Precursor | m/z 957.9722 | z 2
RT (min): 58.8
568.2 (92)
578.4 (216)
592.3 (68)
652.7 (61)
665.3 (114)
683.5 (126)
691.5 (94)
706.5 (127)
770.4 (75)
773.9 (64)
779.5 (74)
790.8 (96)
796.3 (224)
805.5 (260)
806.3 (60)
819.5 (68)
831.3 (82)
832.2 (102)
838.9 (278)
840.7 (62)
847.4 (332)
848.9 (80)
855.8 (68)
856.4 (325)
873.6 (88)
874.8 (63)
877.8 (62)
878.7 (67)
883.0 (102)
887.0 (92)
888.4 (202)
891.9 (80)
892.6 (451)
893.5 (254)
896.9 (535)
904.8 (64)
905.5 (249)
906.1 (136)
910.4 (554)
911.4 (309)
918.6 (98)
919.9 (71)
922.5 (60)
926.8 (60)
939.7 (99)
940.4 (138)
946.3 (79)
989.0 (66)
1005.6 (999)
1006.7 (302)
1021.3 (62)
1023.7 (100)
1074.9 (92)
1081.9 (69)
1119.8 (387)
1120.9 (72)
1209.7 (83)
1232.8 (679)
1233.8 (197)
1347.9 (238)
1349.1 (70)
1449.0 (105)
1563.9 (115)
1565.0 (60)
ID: SLVLHDNLINLDTDM[Oxidation]VS
Confidence in the match: very high
Modified residues: oxidation on M15 | Chemical formula: C81H135N21O30S | Mass error: -5.5 ppm | Backbone bonds with an ion: 8 of 16 | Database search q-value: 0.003 | Source protein: Hypermethylated in cancer 2 protein (HIC2, Q96JB3) | Neutral mass: 1913.930 Da | Order not fixed by the main ion series: S1-N7, M15-S17
Fragment assignments:
1005.6  b9
1232.8  b11
910.4  y8
892.6  b8
1119.8  b10
911.4  y8 isotope
1006.7  b9 isotope
893.5  b8 isotope
905.5  b16^2 or y16-18^2
1347.9  b12
796.3  y7
1233.8  b11 isotope
683.5  y6
1563.9  b14
665.3  b6 or y6-18
1449.0  b13
1023.7  y9
568.2  y5
779.5  b7
1120.9  b10 isotope
1565.0  b14 isotope

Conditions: Source organism: Homo sapiens. Cleavage enzyme: trypsin. Acquired on LTQ Orbitrap Velos with CID. Low-resolution MS/MS; allow 0.5 m/z on fragment masses.